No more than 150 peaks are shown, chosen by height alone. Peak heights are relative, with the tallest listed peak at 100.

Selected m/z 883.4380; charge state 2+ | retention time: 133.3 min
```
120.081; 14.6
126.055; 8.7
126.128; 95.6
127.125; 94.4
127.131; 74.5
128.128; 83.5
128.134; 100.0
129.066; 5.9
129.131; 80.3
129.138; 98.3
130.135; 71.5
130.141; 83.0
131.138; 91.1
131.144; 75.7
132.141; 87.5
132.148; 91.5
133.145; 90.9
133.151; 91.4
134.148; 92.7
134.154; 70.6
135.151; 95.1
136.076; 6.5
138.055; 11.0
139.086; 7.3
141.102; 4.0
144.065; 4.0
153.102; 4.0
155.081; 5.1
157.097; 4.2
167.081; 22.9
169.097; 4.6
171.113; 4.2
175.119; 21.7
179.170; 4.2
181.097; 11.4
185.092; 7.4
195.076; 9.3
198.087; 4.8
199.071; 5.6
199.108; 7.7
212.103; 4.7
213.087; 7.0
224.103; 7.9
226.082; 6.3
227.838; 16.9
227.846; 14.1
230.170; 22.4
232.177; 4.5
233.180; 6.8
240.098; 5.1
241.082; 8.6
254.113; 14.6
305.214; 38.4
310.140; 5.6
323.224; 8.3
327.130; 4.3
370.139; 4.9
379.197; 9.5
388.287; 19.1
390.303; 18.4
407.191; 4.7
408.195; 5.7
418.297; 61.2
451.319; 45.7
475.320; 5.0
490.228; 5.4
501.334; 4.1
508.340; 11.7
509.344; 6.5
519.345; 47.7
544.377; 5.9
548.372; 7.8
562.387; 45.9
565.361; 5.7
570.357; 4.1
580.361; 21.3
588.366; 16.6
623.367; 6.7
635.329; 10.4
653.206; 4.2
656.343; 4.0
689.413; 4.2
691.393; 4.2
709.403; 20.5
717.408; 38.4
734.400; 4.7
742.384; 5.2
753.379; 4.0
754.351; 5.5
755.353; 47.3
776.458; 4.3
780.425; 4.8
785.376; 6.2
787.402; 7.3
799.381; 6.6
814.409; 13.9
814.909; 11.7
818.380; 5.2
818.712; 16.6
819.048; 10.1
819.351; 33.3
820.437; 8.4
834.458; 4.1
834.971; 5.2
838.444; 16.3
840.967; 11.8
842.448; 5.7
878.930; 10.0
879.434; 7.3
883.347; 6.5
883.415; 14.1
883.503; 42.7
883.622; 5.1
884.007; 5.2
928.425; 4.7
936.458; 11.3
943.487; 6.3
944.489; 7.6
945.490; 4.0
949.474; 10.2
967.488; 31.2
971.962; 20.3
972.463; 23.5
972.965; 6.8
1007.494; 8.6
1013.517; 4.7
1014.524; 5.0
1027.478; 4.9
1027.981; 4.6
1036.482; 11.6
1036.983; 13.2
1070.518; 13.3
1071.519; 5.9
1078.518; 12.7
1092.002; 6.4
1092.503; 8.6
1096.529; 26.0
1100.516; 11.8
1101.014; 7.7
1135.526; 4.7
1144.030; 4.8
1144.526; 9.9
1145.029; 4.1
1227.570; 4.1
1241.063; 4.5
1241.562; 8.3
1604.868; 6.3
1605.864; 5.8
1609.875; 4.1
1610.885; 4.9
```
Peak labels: 126.13 (tag reporter), 127.13 (tag reporter), 127.13 (tag reporter), 128.13 (tag reporter), 128.13 (tag reporter), 129.13 (tag reporter), 129.14 (tag reporter), 130.14 (tag reporter), 130.14 (tag reporter), 131.14 (tag reporter), 131.14 (tag reporter), 132.14 (tag reporter), 132.15 (tag reporter), 133.15 (tag reporter), 133.15 (tag reporter), 134.15 (tag reporter), 134.15 (tag reporter), 135.15 (tag reporter), 305.21 (intact tag), 390.30 (a1), 418.30 (b1), 451.32 (y1), 501.33 (b2-18), 519.35 (b2), 580.36 (y2), 691.39 (y3-18), 709.40 (y3), 799.38 (b4), 820.44 (y4-18), 838.44 (y4), 928.43 (b5), 949.47 (y5-18), 967.49 (y5), 1078.52 (y6-18), 1096.53 (y6)
Peptide call: (tmtpro)-LTC(triox)EEEEEK(tmtpro)
Assignment confidence: 0.90
Elemental formula: C60[13C]14H122N12[15N]4O30S | Matched intensity: 64% | Backbone bonds with an ion: 8 of 8 | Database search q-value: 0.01 | Measured neutral mass: 1764.861 Da

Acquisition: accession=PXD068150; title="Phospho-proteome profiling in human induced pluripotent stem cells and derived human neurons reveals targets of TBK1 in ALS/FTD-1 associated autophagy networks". Species sampled: Homo sapiens. Recorded for this sample: method: TMTpro 18-plex, Orbitrap HCD MS2. The peptides come from proteins digested with trypsin. Frag. method: HCD.